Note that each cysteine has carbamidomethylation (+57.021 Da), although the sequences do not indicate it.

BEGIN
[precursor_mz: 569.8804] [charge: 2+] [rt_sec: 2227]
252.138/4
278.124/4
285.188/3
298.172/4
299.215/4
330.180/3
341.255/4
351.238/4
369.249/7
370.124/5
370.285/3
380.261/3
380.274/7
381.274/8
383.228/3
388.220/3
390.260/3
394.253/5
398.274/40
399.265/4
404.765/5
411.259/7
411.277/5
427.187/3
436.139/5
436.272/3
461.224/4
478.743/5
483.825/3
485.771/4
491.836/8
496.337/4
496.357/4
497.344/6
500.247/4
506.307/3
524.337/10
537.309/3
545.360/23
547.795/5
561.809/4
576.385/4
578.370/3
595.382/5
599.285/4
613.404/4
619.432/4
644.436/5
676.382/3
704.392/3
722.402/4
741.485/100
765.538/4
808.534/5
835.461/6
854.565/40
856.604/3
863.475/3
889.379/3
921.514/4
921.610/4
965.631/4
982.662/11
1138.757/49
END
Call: GVKLPVTLLAK
Estimated probability: 99%
Modified residues: none
Molecular formula: C54H99N13O13
Intensity explained: 62%
Bond coverage: 7 of 10
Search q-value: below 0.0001
Protein match: CDP-diacylglycerol--glycerol-3-phosphate 3-phosphatidyltransferase (CCNA_03002, A0A0H3CAH8)
Residues: 130-140
Taxon: Caulobacter vibrioides
Annotation:
741.49	y7
1138.76	precursor
398.27	b4
854.57	y8
545.36	y5
982.66	y9
491.84	y9++
411.26	LPVT internal
595.38	PVTLLA internal
404.77	b8++
808.53	b8
644.44	y6
341.26	VKL internal
576.39	b6-H2O
921.61	b9
965.63	y9-NH3
285.19	b3
380.26	b4-H2O

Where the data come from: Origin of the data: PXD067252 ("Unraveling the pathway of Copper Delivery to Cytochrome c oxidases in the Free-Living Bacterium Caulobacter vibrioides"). Sampled organism(s): Caulobacter vibrioides NA1000. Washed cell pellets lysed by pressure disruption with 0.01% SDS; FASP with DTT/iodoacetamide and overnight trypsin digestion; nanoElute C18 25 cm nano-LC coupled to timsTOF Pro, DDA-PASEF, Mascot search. Experimental condition: strain: NA1000; material: whole cells. The proteins had been digested by trypsin. The experiment used timsTOF Pro as its mass spectrometer.